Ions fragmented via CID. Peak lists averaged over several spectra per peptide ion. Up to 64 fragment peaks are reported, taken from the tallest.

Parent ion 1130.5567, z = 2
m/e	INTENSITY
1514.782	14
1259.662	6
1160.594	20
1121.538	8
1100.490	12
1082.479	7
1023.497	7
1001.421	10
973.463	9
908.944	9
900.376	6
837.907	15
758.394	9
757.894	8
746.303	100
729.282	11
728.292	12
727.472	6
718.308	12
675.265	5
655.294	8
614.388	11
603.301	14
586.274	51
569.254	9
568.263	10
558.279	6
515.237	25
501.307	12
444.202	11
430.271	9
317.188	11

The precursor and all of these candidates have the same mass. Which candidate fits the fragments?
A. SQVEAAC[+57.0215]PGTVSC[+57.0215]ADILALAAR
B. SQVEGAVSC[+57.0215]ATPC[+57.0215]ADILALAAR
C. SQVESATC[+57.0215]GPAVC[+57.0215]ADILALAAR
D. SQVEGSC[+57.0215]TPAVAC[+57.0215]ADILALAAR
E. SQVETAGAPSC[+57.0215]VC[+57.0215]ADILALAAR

Final answer: A, SQVEAAC[+57.0215]PGTVSC[+57.0215]ADILALAAR. b and y ions matched to peaks: 19 for A, 9 for B, 8 for C, 8 for D and 8 for E.

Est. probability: 99%
Labelled peaks: 317.188 is y_3; 430.271 is y_4; 444.202 is b_4; 501.307 is y_5; 515.237 is b_5; 558.279 is a_6; 568.263 is b_6-H2O; 569.254 is b_6-NH3; 586.274 is b_6; 614.388 is y_6; 718.308 is a_7; 727.472 is y_7; 728.292 is b_7-H2O; 729.282 is b_7-NH3; 746.303 is b_7; 757.894 is y_15^2; 758.394 is y_15^2 M+1; 837.907 is y_16^2; 900.376 is b_9; 908.944 is y_18^2; 973.463 is y_19^2; 1001.421 is b_10; 1082.479 is b_11-H2O; 1100.490 is b_11; 1121.538 is p-H2O^2; 1160.594 is y_11; 1259.662 is y_12; 1514.782 is y_15